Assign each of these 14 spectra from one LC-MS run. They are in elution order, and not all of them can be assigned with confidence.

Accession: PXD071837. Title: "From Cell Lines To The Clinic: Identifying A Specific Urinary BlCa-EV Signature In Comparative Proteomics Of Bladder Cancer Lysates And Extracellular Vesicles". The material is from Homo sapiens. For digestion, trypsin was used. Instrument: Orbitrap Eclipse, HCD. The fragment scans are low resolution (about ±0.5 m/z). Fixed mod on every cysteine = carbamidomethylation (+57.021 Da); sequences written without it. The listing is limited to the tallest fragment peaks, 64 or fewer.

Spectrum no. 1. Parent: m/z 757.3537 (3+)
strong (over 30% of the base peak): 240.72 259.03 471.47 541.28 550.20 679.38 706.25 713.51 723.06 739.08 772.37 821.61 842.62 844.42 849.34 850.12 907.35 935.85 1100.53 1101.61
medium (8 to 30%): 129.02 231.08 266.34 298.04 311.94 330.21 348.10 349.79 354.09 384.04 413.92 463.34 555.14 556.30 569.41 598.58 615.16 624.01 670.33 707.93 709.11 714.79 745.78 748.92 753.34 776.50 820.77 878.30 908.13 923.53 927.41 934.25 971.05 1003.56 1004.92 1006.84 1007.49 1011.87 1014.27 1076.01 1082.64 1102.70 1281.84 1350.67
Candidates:
- EEAAGDGPVSEKPPAESVGN[+0.9840]GGSK (prob. 95%)
Mods: deamidation on N20
Molecular formula: C93H148N26O40
Precursor error: +2.0 ppm
Bonds covered: 14 of 23
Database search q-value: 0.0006
Protein's organism: Homo sapiens
Neutral mass: 2269.039 Da
Matched peaks:
- y20^2, 935.85
- y12, 1100.53
- y8, 706.25
- y15^2, 723.06
- y19^2, 907.35
- y14^2, 679.38
- b2, 259.03
- y12 isotope, 1101.61
- y18^2, 849.34
- y16^2, 772.37
- y4, 348.10
- y11, 1003.56
- y13^2, 615.16
- b3 or y4-H2O, 330.21
- y20^3, 624.01
- y21^2, 971.05
- y14-H2O^2, 670.33
- y22^2, 1006.84
- a2, 231.08
- y1-H2O, 129.02
- y17^2, 820.77
- b6-H2O, 555.14

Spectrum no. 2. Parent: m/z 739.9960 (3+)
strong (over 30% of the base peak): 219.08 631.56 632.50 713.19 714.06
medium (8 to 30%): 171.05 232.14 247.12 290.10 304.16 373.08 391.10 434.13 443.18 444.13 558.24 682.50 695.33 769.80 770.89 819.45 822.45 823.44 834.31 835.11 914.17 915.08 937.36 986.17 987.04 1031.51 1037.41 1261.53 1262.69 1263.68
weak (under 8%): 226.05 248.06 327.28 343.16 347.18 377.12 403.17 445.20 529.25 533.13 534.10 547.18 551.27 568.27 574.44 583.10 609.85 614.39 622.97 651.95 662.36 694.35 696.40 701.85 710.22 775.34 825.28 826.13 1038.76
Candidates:
- DMGSCEIYPQTIQHNPN[+0.9840]GR (prob. 98%)
Mods: deamidation on N17
Molecular formula: C91H140N28O33S2
Precursor error: +3.7 ppm
Bonds covered: 14 of 18
Protein's organism: Homo sapiens
Neutral mass: 2216.966 Da
Matched peaks:
- y11^2, 631.56
- y12^2, 713.19
- a2, 219.08
- y4, 444.13
- y11, 1262.69
- y7, 823.44
- y6, 695.33
- b2, 247.12
- y13^2, 769.80
- b3, 304.16
- y2, 232.14
- y11 isotope, 1263.68
- b4, 391.10
- y14^2, 834.31
- y5, 558.24
- b4-H2O, 373.08
- y9, 1037.41
- y10-H2O^2, 574.44
- y4 isotope, 445.20
- y11-H2O^2, 622.97
- y6 isotope, 696.40
- b5, 551.27
- b5-H2O, 533.13
- y3, 347.18
- b7-H2O, 775.34

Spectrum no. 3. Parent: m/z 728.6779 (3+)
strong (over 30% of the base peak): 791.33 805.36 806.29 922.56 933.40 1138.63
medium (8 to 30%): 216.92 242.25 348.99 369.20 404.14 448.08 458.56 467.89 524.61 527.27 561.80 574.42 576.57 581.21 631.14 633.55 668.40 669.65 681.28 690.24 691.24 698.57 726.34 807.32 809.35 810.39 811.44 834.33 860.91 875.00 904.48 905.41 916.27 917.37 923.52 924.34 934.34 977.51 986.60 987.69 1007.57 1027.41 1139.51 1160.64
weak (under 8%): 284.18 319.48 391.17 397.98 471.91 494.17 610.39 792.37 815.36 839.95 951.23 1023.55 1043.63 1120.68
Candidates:
- EDVQHSIITDLQN[+0.9840]GNDQTR (prob. 85%)
- EDVQHSIITDLQNGN[+0.9840]DQTR (prob. 10%)
Mods: deamidation on N13
Molecular formula: C88H142N28O37
Precursor error: +1.3 ppm
Bonds covered: 9 of 18
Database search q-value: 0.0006
Protein's organism: Homo sapiens
Neutral mass: 2183.012 Da
Matched peaks (best match):
- y7, 805.36
- y8, 933.40
- y7 isotope, 806.29
- b7-H2O, 791.33
- b10, 1138.63
- b8, 922.56
- b7, 809.35
- y8 isotope, 934.34
- b8 isotope, 923.52
- b10 isotope, 1139.51
- y6, 690.24
- y3, 404.14
- b7 isotope, 810.39
- b8-NH3, 905.41
- b8-H2O, 904.48
- y6 isotope, 691.24
- y10^2 or a5, 581.21
- b6^2, 348.99
- b9, 1023.55

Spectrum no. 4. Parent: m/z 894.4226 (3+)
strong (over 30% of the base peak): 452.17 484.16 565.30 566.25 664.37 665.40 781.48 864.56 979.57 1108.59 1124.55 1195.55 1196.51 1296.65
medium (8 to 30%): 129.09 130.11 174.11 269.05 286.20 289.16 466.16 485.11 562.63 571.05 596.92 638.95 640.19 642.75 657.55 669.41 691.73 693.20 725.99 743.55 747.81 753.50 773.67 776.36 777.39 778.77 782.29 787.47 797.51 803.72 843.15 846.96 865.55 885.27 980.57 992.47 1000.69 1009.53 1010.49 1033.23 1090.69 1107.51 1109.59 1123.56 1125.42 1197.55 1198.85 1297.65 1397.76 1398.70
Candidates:
- ERPTPSLNN[+0.9840]NCTTSEDSLVLYNR (prob. 45%)
- ERPTPSLN[+0.9840]NNCTTSEDSLVLYNR (prob. 30%)
- ERPTPSLNNN[+0.9840]CTTSEDSLVLYNR (prob. 10%)
Protein's organism: Homo sapiens
Neutral mass: 2680.246 Da
Matched peaks (best match):
- y4, 565.30
- y3, 452.17
- y10, 1195.55
- y5, 664.37
- y8, 979.57
- y7, 864.56
- y9, 1108.59
- y11, 1296.65
- y4 isotope, 566.25
- b4, 484.16
- y10 isotope, 1196.51
- b10, 1124.55
- b7, 781.48
- y5 isotope, 665.40
- y6, 777.39
- y8 isotope, 980.57
- b2, 286.20
- y11 isotope, 1297.65
- b11^2, 642.75
- y12 isotope, 1398.70
- y12, 1397.76
- y7 isotope, 865.55
- b18^2, 1009.53
- b9-H2O, 992.47
- b18-H2O^2, 1000.69
- b7 isotope, 782.29
- y9 isotope, 1109.59
- y2, 289.16
- b12^2, 693.20
- b10 isotope, 1125.42
- b2-NH3, 269.05
- y21^2, 1198.85
- b10-NH3, 1107.51
- b4 isotope, 485.11
- b14^2, 787.47
- b4-H2O, 466.16
- y19-H2O^2 or y9-H2O, 1090.69

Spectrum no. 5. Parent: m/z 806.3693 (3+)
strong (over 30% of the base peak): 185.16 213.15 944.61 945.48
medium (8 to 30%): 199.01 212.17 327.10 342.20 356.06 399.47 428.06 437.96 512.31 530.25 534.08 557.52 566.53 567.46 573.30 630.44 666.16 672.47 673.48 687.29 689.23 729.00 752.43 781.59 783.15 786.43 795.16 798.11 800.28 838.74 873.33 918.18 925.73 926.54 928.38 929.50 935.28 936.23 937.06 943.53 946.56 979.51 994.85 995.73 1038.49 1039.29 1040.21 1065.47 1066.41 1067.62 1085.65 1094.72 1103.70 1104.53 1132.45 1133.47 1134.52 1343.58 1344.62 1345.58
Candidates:
- VLESTPNN[+0.9840]GYLYHQIGCCYK (prob. 85%)
- VLESTPN[+0.9840]NGYLYHQIGCCYK (prob. 10%)
Mods: deamidation on N8
Molecular formula: C106H157N27O34S2
Precursor error: +1.4 ppm
Bonds covered: 10 of 19
Protein's organism: Homo sapiens
Neutral mass: 2416.086 Da
Matched peaks (best match):
- y15^2, 944.61
- a2, 185.16
- b2, 213.15
- y12^2, 781.59
- y13^2, 838.74
- y6, 800.28
- y8, 1065.47
- y5, 687.29
- y7, 928.38
- b5-H2O, 512.31
- y17^2, 1038.49
- y16^2, 994.85
- y8 isotope, 1066.41
- b5, 530.25
- y7 isotope, 929.50
- b3, 342.20

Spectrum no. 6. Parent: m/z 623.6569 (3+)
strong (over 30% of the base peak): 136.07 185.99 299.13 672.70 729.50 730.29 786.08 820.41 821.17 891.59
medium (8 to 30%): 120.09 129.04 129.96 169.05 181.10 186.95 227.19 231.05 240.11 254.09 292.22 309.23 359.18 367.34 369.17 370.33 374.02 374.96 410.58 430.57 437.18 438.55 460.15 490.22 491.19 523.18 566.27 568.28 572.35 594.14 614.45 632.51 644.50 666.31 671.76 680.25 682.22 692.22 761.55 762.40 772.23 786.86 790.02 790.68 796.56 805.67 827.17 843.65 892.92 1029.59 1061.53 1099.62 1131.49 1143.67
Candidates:
- ANLLN[+0.9840]NEAHAITMQVTK (prob. 75%)
- ANLLNN[+0.9840]EAHAITMQVTK (prob. 25%)
Protein's organism: Homo sapiens
Neutral mass: 1867.949 Da
Matched peaks (best match):
- y13^2, 729.50
- b2, 185.99
- y14^2, 786.08
- b3, 299.13
- y7, 820.41
- y8, 891.59
- b2-NH3, 169.05
- b9^2, 490.22
- y1-H2O, 129.04
- b12^2, 632.51
- y12^2, 671.76
- y10^3, 367.34
- y10, 1099.62
- y2-NH3, 231.05

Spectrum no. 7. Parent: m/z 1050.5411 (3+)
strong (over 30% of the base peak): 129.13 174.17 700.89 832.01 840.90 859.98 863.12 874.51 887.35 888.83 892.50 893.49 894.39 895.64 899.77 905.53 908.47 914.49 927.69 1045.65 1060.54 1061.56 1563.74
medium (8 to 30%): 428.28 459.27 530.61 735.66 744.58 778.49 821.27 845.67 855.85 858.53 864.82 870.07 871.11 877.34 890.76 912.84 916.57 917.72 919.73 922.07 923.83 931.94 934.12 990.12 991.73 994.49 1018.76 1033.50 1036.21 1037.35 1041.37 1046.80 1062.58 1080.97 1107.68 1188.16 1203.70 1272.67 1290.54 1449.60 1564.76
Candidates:
- KPTPIQLNPAPDGSAVN[+0.9840]GTSSAETNLEALQK (prob. 85%)
- none of these (prob. 15%)
Mods: deamidation on N17
Molecular formula: C134H221N37O50
Precursor error: +4.0 ppm
Bonds covered: 10 of 30
Protein's organism: Homo sapiens
Neutral mass: 3148.601 Da
Matched peaks:
- b10, 1060.54
- b10 isotope, 1061.56
- b8, 892.50
- y9 or y21^2, 1045.65
- b8 isotope, 893.49
- y15, 1563.74
- y16^2, 832.01
- y1-H2O, 129.13
- b8-H2O, 874.51
- b18-H2O^2, 871.11
- y15 isotope, 1564.76
- b15-H2O^2, 735.66
- y12, 1290.54
- y22^2, 1080.97
- y8, 916.57
- b7, 778.49
- b15^2, 744.58
- b12 or y12-H2O, 1272.67
- y11, 1203.70
- y4, 459.27
- y17-H2O^2, 858.53

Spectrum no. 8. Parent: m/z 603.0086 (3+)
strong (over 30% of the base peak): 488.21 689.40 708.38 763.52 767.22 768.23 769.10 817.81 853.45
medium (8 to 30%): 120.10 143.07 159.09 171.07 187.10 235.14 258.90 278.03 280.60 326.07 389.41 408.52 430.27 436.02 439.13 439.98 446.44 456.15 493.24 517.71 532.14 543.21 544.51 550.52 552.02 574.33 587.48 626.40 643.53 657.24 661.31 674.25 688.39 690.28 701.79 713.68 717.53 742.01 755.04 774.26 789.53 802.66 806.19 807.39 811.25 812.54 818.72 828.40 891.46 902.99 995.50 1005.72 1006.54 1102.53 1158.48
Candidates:
- DALRPPLQNIN[+0.9840]SVQLK (prob. 55%)
- DALRPPLQNINSVQ[+0.9840]LK (prob. 10%)
- DALRPPLQN[+0.9840]INSVQLK (prob. 5%)
- none of these (prob. 30%)
Neutral mass: 1806.004 Da
Matched peaks (best match):
- y6, 689.40
- b7, 763.52
- b9, 1005.72
- b12^2, 661.31
- b9 isotope, 1006.54
- y6 isotope, 690.28
- b4, 456.15
- b8, 891.46
- b8^2, 446.44
- a2, 159.09
- y14^2, 811.25
- b2, 187.10
- y5, 574.33
- y7 or y14-NH3^2, 802.66

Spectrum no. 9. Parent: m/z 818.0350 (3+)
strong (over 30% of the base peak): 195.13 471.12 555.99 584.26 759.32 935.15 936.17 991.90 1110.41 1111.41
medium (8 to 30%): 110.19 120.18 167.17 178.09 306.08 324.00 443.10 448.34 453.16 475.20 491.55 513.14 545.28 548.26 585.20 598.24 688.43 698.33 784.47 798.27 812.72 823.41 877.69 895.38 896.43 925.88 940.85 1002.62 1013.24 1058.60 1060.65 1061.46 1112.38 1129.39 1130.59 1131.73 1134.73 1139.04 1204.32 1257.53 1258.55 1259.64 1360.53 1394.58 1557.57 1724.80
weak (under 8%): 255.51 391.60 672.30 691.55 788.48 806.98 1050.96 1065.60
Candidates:
- GHEFIPTLYHFPTNCEACMK (prob. 99%)
Mods: only the fixed ones
Molecular formula: C109H158N28O31S3
Precursor error: +0.9 ppm
Bonds covered: 12 of 19
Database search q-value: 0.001
Protein's organism: Homo sapiens
Neutral mass: 2451.083 Da
Matched peaks:
- y9, 1110.41
- b2, 195.13
- b5, 584.26
- y9 isotope, 1111.41
- y15^2, 935.15
- y9^2, 555.99
- y16^2, 991.90
- b4, 471.12
- b3, 324.00
- imm(H), 110.19
- b10^2, 598.24
- y10, 1257.53
- b5 isotope, 585.20
- y10 isotope, 1258.55
- b9, 1058.60
- y8, 1013.24
- y18^2, 1129.39
- a2, 167.17
- b8^2 or b11^3, 448.34
- b8, 895.38
- a4, 443.10
- b4-H2O, 453.16
- y15-H2O^2, 925.88
- y11, 1394.58
- y12, 1557.57
- b3-H2O, 306.08
- y6, 798.27
- imm(F), 120.18
- y4^2, 255.51
- b7^2, 391.60

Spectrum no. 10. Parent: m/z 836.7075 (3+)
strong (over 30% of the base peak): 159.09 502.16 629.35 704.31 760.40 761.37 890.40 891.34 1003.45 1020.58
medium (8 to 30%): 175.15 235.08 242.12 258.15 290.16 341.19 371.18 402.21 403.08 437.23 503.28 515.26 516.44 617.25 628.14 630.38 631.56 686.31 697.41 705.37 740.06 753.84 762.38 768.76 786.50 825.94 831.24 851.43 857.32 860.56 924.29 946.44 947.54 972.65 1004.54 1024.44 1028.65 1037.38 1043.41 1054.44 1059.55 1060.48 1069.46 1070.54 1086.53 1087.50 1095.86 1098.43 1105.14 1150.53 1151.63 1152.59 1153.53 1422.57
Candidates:
- NGETYN[+0.9840]GHLVSCDNWMNINLR (prob. 65%)
- N[+0.9840]GETYNGHLVSCDNWMNINLR (prob. 30%)
Protein's organism: Homo sapiens
Neutral mass: 2507.101 Da
Matched peaks (best match):
- y6, 760.40
- y5, 629.35
- imm(W), 159.09
- y7, 946.44
- y5 isotope, 630.38
- b10, 1086.53
- y1, 175.15
- y3, 402.21
- y8, 1060.48
- y4, 515.26
- b10 isotope, 1087.50
- y16^2, 972.65
- y11, 1422.57
- b8-NH3, 857.32
- y4^2, 258.15
- b10-NH3, 1069.46
- y7 isotope, 947.54

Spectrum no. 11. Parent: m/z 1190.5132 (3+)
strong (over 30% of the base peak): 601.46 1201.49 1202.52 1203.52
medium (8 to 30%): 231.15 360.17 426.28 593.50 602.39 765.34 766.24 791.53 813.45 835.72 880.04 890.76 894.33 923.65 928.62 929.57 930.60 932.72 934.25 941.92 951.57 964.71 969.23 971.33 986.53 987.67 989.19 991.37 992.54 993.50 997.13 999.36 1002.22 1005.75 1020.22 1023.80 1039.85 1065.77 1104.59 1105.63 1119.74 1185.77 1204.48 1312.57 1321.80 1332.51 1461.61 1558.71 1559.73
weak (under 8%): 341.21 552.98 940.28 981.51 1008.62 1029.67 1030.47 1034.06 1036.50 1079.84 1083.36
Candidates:
- LGLGIDEDDPTADDTSAAVTEEMPPLEGDDDTSR and a sodium ion in place of a proton (+21.982 Da), position not fixed by the fragments (prob. 40%)
- none of these (prob. 60%)
Neutral mass: 3568.518 Da
Matched peaks:
- y11, 1201.49
- y11 isotope, 1202.52
- y11^2, 601.46
- y10, 1104.59
- y25^2, 1321.80
- y10 isotope, 1105.63
- b9, 928.62
- b22^2, 1119.74
- y7, 765.34
- y8, 894.33
- y12, 1332.51
- b18^2, 890.76
- y29^2, 1558.71
- b9 isotope, 929.57
- a5, 426.28
- b13, 1312.57
- y7 isotope, 766.24
- y5, 593.50
- y13, 1461.61
- b8, 813.45
- b19^2, 940.28
- y10^2, 552.98
- b4, 341.21
- b20-H2O^2, 981.51

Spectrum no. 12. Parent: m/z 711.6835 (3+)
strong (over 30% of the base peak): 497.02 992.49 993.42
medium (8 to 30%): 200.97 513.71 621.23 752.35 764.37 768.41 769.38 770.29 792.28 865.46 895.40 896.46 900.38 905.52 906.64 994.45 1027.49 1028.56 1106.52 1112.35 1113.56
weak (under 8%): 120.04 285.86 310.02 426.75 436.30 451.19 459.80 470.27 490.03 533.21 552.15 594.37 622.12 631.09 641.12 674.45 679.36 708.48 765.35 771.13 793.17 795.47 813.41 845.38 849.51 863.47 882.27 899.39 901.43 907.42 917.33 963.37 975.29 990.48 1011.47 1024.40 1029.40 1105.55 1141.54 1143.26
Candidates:
- LNHN[+0.9840]AAFMQIPMGLEGNFK (prob. 50%)
- LN[+0.9840]HNAAFMQIPMGLEGNFK (prob. 35%)
- none of these (prob. 15%)
Protein's organism: Homo sapiens
Neutral mass: 2132.029 Da
Matched peaks (best match):
- y9, 992.49
- y9 isotope, 993.42
- y9^2, 497.02
- b7, 769.38
- y8, 895.40
- y7, 764.37
- y14^2, 792.28
- b8, 900.38
- y8 isotope, 896.46
- b7-NH3, 752.35
- y10, 1105.55
- b9-NH3, 1011.47
- imm(F), 120.04
- y5, 594.37
- b5-H2O, 533.21
- y7 isotope, 765.35
- b16^2, 863.47
- b10, 1141.54
- b8 isotope, 901.43

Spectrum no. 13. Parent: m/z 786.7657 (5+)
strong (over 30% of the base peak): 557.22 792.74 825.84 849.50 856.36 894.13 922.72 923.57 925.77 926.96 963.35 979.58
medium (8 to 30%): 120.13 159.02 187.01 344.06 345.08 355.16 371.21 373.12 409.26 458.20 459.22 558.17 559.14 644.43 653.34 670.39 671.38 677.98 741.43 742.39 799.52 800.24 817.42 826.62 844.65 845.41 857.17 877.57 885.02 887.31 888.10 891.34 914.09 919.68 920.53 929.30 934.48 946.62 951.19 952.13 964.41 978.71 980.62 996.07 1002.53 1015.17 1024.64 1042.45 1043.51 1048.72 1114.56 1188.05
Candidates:
- SPCIVLADADLDNAVEFAHHGVFYHQGQCCIAASR with an M+1 precursor (prob. 85%)
- none of these (prob. 15%)
Mods: only the fixed ones
Molecular formula: C169H254N50O53S3
Bonds covered: 13 of 34
Protein's organism: Homo sapiens
Neutral mass: 3928.792 Da (M+1 peak)
Matched peaks:
- y24^3, 925.77
- y21^3, 825.84
- b5, 557.22
- y20^3, 792.74
- y25^3, 963.35
- b8, 856.36
- b7, 741.43
- y23^3, 887.31
- b10, 1042.45
- y15^2, 877.57
- b6, 670.39
- b5 isotope, 558.17
- imm(F), 120.13
- b10 isotope, 1043.51
- y11^2, 644.43
- y20^2, 1188.05
- b4, 458.20
- b7 isotope, 742.39
- y13^2, 799.52
- b8 isotope, 857.17

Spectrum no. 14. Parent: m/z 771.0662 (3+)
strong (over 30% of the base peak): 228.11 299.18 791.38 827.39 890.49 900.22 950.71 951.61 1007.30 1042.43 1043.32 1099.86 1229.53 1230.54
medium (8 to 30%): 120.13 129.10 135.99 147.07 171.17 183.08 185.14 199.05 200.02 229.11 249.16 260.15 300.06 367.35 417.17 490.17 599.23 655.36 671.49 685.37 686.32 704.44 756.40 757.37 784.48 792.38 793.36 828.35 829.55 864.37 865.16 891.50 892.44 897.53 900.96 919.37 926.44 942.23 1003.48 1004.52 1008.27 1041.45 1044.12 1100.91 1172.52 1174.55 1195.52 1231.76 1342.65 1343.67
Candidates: unknown
Neutral mass: 2310.177 Da